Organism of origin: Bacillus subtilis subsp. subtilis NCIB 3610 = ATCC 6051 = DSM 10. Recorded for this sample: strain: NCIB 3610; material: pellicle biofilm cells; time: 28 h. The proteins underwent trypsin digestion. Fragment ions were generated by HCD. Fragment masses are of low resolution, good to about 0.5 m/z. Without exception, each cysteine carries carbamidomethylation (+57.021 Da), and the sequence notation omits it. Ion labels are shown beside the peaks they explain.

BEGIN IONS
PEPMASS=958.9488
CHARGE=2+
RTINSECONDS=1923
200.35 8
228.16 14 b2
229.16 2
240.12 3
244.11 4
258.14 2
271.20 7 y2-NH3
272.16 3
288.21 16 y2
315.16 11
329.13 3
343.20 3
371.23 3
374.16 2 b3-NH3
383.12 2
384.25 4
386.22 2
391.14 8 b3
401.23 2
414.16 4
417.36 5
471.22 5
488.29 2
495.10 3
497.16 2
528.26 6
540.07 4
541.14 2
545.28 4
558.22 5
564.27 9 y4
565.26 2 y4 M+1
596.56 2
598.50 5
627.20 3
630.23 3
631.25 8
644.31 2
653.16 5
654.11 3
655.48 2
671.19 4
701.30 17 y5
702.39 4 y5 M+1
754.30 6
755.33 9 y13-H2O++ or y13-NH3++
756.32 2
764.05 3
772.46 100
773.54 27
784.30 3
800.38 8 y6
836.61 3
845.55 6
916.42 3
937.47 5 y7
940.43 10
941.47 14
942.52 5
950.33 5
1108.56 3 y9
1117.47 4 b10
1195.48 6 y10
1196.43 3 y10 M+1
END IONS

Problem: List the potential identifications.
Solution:
* NLYSEDSGNHVHFEIR	99%